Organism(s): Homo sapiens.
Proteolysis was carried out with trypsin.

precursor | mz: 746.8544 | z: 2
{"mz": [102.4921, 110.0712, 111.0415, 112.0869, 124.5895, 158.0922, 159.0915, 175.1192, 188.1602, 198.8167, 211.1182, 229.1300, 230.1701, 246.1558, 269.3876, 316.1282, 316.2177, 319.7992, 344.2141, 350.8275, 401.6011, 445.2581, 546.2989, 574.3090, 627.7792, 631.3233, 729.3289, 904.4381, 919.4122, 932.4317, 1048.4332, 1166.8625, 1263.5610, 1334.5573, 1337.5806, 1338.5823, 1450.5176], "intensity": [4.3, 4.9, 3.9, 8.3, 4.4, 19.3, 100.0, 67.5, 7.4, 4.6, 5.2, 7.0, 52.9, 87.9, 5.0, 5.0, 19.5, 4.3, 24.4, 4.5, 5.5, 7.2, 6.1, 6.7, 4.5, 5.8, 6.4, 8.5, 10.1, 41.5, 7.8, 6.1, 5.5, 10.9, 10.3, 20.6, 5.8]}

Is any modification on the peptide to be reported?
Yes, this peptide carries a TMT 6/10/11-plex tag on the N-terminus.

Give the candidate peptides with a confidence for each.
{"[TMT6plex]-NTEGDWWEAR": 0.99}

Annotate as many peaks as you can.
m/z 175.1192: y1+
m/z 246.1558: y2+
m/z 919.4122: y7+
m/z 1048.4332: y8+
m/z 344.2141: b1+
m/z 445.2581: b2+
m/z 574.3090: b3+
m/z 631.3233: b4+
m/z 932.4317: b6+
m/z 158.0922: y1-NH3+
m/z 229.1300: y2-NH3+
m/z 729.3289: b5-NH3+
m/z 316.2177: a1+
m/z 546.2989: a3+
m/z 904.4381: a6+
m/z 316.1282: internal WE
m/z 112.0869: imm(R-NH3)
m/z 159.0915: imm(W)
m/z 230.1701: whole tag

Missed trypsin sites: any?
None present.

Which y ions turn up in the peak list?
y1, y2, y7 and y8.

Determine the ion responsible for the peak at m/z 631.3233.
That peak, m/z 631.3233, is b4+: the first 4 residues (NTEG), charge 1+.